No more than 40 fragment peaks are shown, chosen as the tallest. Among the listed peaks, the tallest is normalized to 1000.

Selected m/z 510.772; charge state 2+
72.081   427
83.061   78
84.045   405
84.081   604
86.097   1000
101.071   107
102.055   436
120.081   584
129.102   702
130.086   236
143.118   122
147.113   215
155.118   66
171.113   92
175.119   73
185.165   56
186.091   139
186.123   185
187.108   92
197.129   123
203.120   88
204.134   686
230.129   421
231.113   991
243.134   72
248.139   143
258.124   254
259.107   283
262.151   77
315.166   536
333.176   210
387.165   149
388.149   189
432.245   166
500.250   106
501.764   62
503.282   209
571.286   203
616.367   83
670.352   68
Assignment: QFELAVEGK, probability 99%
Explained intensity: 80% | Bonds covered: 6 of 8 | From protein: Transketolase (tkt, A0A0B6ALW7) | Protein's organism: Priestia megaterium
Assignments:
72.081   427 <immonium V>
83.061   78 <unknown>
84.045   405 <immonium E-18>
84.081   604 <immonium K-17>
86.097   1000 <immonium L/I>
101.071   107 <a1>
102.055   436 <immonium E>
120.081   584 <immonium F>
129.102   702 <y1-18>
130.086   236 <y1-17>
143.118   122 <internal AV-28>
147.113   215 <y1>
155.118   66 <unknown>
171.113   92 <internal AV>
175.119   73 <unknown>
185.165   56 <unknown>
186.091   139 <unknown>
186.123   185 <y2-18>
187.108   92 <y2-17>
197.129   123 <unknown>
203.120   88 <unknown>
204.134   686 <y2>
230.129   421 <unknown>
231.113   991 <unknown>
243.134   72 <internal EL>
248.139   143 <a2>
258.124   254 <b2-18>
259.107   283 <b2-17>
262.151   77 <unknown>
315.166   536 <y3-18>
333.176   210 <y3>
387.165   149 <b3-18>
388.149   189 <b3-17>
432.245   166 <y4>
500.250   106 <b4-18>
501.764   62 <p-18^2>
503.282   209 <y5>
571.286   203 <b5-18>
616.367   83 <y6>
670.352   68 <b6-18>

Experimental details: Source organism: Priestia megaterium NBRC 15308 = ATCC 14581. Sample details: strain: NBRC 15308 (ATCC 14581). Digestion was done with trypsin. Spectra were acquired on Q Exactive.